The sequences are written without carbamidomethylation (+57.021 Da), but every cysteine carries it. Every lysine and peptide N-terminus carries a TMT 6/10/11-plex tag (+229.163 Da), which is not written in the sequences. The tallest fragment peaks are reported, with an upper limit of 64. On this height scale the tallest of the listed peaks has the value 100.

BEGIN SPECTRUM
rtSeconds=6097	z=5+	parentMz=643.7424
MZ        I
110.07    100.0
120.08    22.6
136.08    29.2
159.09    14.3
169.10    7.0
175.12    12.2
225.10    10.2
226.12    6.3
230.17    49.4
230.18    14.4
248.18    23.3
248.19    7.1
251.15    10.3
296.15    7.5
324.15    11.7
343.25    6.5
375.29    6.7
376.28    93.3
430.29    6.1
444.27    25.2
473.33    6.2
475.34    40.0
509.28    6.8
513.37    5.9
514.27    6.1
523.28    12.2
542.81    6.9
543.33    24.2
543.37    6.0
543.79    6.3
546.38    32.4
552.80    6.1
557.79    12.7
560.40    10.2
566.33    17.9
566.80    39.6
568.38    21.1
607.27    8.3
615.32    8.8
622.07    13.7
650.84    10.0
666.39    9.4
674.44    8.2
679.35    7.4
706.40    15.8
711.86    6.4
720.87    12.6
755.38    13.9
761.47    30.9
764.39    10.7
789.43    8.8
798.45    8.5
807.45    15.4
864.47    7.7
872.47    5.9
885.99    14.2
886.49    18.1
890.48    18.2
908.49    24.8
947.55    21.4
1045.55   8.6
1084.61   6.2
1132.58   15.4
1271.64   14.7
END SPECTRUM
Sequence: VDVYTTHSPAGTSVQNMLHWSQAVK, probability 99%
Modifications: only the fixed ones; Elemental formula: C137[13C]8H226N36[15N]2O42S; Explained intensity: 71%; Bond coverage: 17 of 24; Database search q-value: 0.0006; From protein: Lysosomal acid lipase/cholesteryl ester hydrolase (LIPA, P38571); Organism: Homo sapiens; Precursor neutral mass: 3213.676 Da; Order not fixed by the main ion series: V1-D2, T12-L18
Annotated peaks: 376.28 y(1)+; 475.34 y(2)+; 546.38 y(3)+; 674.44 y(4)+; 761.47 y(5)+; 947.55 y(6)+; 1084.61 y(7)+; 542.81 y(7)++; 444.27 b(2)+; 543.33 b(3)+; 706.40 b(4)+; 807.45 b(5)+; 908.49 b(6)+; 1045.55 b(7)+; 523.28 b(7)++; 1132.58 b(8)+; 566.80 b(8)++; 615.32 b(9)++; 650.84 b(10)++; 679.35 b(11)++; 789.43 b(5)-H2O+; 890.48 b(6)-H2O+; 514.27 b(7)-H2O++; 557.79 b(8)-H2O++; 720.87 b(12)-H2O++; 764.39 b(13)-H2O++; 169.10 int. PA; 225.10 int. HS; 226.12 int. PAG; 251.15 int. LH; 296.15 int. HW-CO; 324.15 int. HW; 110.07 imm H; 136.08 imm Y; 159.09 imm W; 230.17 cleaved tag

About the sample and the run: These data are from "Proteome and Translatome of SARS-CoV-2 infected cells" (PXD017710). In terms of species, the sample is from Homo sapiens. Experimental condition: run type: fraction series; material: cells; fraction: 8. Digest: trypsin. These are HCD spectra acquired on Q Exactive HF.